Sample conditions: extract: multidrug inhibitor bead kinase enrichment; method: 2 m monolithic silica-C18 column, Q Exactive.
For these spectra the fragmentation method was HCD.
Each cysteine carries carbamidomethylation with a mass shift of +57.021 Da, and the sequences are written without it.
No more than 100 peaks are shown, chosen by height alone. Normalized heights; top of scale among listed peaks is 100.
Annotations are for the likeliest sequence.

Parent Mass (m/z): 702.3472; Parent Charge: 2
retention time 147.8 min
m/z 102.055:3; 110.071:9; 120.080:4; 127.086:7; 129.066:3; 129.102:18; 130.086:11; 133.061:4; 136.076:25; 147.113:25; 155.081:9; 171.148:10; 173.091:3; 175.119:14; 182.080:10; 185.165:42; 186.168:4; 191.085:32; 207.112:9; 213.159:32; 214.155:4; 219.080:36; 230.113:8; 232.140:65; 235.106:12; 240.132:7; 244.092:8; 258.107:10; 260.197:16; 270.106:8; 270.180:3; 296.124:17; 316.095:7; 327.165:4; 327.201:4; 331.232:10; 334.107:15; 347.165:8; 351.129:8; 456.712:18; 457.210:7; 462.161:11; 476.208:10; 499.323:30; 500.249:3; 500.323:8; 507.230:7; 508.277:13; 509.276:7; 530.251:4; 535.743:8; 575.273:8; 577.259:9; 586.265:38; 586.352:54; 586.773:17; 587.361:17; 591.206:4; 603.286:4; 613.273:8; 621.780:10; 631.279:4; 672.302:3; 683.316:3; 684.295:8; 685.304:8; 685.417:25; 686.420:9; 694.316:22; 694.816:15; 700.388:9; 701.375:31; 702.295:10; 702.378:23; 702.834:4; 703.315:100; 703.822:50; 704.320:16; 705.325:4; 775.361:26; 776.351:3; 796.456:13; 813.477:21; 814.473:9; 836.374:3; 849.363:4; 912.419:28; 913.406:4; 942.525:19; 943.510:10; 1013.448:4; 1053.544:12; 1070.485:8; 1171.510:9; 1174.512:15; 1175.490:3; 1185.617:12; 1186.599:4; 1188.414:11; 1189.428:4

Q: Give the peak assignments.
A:
147.113  y1
260.197  y2
331.232  y3
499.323  y5
586.352  y6
685.417  y7
813.477  y8
942.525  y9
1185.617  y11
219.080  b2
334.107  b3
462.161  b4
591.206  b5
129.102  y1-H2O
130.086  y1-NH3
796.456  y8-NH3
1053.544  y10-NH3
155.081  b2-CH4SO
270.106  b3-CH4SO
316.095  b3-H2O
191.085  a2
240.132  internal PAA
327.165  internal SPAA
102.055  imm E
500.323  y5 iso1
587.361  y6 iso1
686.420  y7 iso1

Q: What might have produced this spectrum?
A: M(ox)ADQEQVSPAAIK 0.99

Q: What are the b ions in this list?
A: b2, b3, b4 and b5.

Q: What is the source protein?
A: Pyrroline-5-carboxylate reductase 1, mitochondrial (PYCR1, P32322), residues 271 to 283.

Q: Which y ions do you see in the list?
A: y1, y2, y3, y5, y6, y7, y8, y9 and y11.